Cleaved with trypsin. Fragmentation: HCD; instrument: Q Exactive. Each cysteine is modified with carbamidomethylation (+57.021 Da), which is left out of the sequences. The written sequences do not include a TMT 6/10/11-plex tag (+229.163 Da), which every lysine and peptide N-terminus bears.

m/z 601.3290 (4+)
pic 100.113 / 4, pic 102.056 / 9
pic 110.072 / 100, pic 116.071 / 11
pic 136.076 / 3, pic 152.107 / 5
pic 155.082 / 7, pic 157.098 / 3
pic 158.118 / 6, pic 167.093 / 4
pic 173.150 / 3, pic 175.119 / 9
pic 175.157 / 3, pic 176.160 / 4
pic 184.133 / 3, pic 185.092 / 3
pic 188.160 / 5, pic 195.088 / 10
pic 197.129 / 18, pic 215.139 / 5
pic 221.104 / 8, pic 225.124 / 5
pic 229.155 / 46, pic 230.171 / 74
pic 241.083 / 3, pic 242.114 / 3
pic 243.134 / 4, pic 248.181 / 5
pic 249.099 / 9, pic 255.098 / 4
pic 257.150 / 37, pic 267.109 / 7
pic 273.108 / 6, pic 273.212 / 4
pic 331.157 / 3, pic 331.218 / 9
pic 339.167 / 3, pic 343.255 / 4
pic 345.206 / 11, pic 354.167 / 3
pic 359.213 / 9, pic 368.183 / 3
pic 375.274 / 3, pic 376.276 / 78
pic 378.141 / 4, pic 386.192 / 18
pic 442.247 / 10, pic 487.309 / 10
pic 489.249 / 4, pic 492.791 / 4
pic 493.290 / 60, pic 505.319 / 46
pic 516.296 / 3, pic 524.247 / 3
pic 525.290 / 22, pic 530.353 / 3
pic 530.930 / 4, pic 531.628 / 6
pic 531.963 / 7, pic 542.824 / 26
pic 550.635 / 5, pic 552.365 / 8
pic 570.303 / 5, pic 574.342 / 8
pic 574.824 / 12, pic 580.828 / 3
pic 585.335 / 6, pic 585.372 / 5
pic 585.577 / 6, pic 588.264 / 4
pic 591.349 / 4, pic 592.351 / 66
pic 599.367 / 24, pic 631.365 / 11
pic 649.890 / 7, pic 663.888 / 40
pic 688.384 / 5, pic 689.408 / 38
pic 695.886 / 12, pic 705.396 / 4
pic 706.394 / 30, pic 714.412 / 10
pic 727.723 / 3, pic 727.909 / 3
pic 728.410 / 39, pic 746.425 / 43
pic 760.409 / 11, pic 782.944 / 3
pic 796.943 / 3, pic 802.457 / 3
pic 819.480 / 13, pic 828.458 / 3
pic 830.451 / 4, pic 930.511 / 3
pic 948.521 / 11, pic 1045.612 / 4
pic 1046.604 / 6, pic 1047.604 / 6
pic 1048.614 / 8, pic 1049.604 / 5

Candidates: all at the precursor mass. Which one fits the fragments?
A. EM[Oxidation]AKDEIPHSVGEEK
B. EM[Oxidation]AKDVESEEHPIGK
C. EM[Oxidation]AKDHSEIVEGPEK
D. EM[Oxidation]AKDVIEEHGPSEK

It is D, EM[Oxidation]AKDVIEEHGPSEK.

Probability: 99%
Interpreted peaks:
m/z 110.072: imm H
m/z 376.276: y1
m/z 230.171: whole tag
m/z 592.351: y3
m/z 505.319: y2
m/z 746.425: y5
m/z 728.410: y5-18
m/z 689.408: y4
m/z 525.290: b5^2
m/z 695.886: b8^2
m/z 574.824: b6^2
m/z 631.365: b7^2
m/z 345.206: y4^2
m/z 760.409: b9^2
m/z 195.088: int(HG)
m/z 442.247: y6^2
m/z 487.309: y2-18
m/z 359.213: b1
m/z 102.056: imm E
m/z 331.218: a1
m/z 249.099: int(EH-18)
m/z 574.342: y3-18
m/z 267.109: int(EH)
m/z 155.082: int(GP)
m/z 225.124: int(IE-18)
m/z 215.139: int(IE-28)
m/z 167.093: int(HG-28)
m/z 243.134: int(IE)
m/z 242.114: int(GPS)
m/z 185.092: int(PS)
m/z 157.098: int(PS-28)